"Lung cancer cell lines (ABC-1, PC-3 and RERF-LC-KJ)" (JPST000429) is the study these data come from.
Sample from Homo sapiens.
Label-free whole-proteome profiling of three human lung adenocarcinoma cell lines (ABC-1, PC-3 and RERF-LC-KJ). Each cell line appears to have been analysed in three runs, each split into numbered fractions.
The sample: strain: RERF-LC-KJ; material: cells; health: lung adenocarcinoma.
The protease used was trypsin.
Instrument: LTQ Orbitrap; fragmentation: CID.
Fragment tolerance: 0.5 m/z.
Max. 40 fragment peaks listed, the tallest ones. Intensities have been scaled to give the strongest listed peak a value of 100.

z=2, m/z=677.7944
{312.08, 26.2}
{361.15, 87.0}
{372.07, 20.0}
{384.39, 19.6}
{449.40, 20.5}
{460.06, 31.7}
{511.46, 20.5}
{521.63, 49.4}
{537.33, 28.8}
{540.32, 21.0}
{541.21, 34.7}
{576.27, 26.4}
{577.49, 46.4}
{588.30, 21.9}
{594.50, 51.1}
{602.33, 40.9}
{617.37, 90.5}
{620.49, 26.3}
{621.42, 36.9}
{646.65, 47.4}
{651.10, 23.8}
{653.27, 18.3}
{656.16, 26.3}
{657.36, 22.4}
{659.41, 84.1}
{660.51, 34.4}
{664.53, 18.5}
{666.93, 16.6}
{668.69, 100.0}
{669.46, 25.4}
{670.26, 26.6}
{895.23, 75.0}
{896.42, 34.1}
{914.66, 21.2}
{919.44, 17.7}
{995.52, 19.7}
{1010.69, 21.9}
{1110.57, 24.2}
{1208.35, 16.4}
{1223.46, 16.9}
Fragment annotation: 537.33 [y4]; 594.50 [y5 +G]; 895.23 [y8 +DVS]; 1223.46 [y11 +NDV]; 361.15 [b3 +MND]; 460.06 [b4 +V]; 919.44 [b9]; 576.27 [y5-18]; 656.16 [b6-18]; 668.69 [p-18(2+)]; 896.42 [y8+i]
Call: MNDVDVSGTM[Oxidation]NR
Confidence in the match: 99%
Formula: C51H87N17O22S2; Precursor mass error: +6.6 ppm; Backbone bonds with an ion: 6 of 11; Peptide ends: one end was not made by the enzyme